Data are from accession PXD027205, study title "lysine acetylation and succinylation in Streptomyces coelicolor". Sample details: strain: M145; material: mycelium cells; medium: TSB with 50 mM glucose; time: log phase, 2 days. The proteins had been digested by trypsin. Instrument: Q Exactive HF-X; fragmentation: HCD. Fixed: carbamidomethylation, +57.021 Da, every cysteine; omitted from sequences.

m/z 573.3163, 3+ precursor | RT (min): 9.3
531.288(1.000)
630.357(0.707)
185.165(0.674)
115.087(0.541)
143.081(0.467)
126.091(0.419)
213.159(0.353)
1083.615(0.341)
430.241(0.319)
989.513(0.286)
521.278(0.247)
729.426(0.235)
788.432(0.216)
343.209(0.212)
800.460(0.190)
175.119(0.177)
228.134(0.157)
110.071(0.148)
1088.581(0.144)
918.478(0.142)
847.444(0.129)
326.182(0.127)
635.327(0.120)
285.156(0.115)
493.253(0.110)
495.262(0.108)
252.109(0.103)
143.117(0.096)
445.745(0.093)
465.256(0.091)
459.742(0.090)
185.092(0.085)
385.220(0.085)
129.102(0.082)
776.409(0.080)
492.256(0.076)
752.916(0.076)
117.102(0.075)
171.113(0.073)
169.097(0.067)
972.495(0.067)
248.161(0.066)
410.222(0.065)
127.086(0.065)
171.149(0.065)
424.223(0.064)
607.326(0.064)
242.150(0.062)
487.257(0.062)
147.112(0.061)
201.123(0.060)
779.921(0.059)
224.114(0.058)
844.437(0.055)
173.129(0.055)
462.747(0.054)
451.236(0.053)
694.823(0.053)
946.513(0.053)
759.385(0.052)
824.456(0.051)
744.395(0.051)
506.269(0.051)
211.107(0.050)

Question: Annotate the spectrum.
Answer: y1 = 175.12, y3 = 343.21, y4 = 430.24, y5 = 531.29, y6 = 630.36, y7 = 729.43, y8 = 800.46, y11 = 1083.62, y14 2+ = 752.92, y15 2+ = 788.43, b2 = 143.08, b6 = 635.33, b9 = 918.48, b9 2+ = 459.74, b10 = 989.51, b10 2+ = 495.26, b11 = 1088.58, y3-NH3 = 326.18, y14-NH3 2+ = 744.40, y15-NH3 2+ = 779.92, b10-NH3 = 972.50, a2 = 115.09, a6 = 607.33, int(PA) = 169.10, int(VA) = 171.11, int(VT-CO) = 173.13, int(PS) = 185.09, int(VT) = 201.12, int(NH-CO) = 224.11, int(AK[Acetyl]) = 242.15, int(NH) = 252.11, int(K[Acetyl]N) = 285.16, int(AK[Acetyl]NH) = 493.25, H immonium = 110.07, K(ac)-NH3 immonium = 126.09, K(ac) immonium = 143.12

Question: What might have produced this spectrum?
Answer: AAAK[Acetyl]NHPSVAVVTSPAR (99%)

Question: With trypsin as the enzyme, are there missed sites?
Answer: It has none.

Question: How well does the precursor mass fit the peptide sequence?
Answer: The computed m/z is 573.3163; the error is therefore 0.0 ppm.

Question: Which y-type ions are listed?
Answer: y1, y3, y4, y5, y6, y7, y8, y11, y14 and y15.